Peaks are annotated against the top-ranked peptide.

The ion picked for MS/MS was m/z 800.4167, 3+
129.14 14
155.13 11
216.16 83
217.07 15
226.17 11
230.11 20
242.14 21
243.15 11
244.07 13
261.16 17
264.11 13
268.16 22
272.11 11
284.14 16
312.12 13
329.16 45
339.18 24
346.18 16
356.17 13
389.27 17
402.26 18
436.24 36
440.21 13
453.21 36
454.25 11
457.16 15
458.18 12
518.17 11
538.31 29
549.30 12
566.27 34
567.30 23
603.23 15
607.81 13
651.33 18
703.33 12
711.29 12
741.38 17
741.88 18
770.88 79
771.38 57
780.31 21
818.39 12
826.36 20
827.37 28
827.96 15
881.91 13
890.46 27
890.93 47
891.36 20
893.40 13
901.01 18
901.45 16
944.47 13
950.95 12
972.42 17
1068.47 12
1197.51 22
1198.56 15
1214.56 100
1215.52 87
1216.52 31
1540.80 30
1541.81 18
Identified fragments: 261.16: y2, 389.27: y3, 651.33: y5, 780.31: y6, 893.40: y7, 1214.56: y10, 607.81: y10²⁺, 890.93: y16²⁺, 972.42: y17²⁺, 216.16: b2, 329.16: b3, 457.16: b4, 129.14: y1-H2O, 244.07: y2-NH3, 1197.51: y10-NH3, 312.12: b3-NH3, 440.21: b4-NH3, 603.23: b5-NH3, 1198.56: y10-NH3+i, 1215.52: y10+i
Best match: TNLQYPGLANIPSHLEFDKNK (0.99)
Elemental formula: C108H167N29O33
Calculated monoisotopic mass: 2398.2281 Da
Precursor mass error: +0.1 ppm
Share of listed intensity explained: 40%
Cleavages seen: 10 of 20
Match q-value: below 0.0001
Measured neutral mass: 2398.228 Da

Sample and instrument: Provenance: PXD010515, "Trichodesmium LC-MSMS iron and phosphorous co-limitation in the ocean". Sample organism: Trichodesmium erythraeum IMS101. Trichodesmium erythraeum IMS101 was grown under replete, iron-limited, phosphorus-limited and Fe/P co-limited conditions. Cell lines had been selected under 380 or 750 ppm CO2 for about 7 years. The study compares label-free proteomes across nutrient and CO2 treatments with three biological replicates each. Sample conditions: strain: IMS101. Cleavage enzyme: trypsin. The experiment used Orbitrap Fusion as its mass spectrometer. The fragment scans are low resolution (about ±0.5 m/z).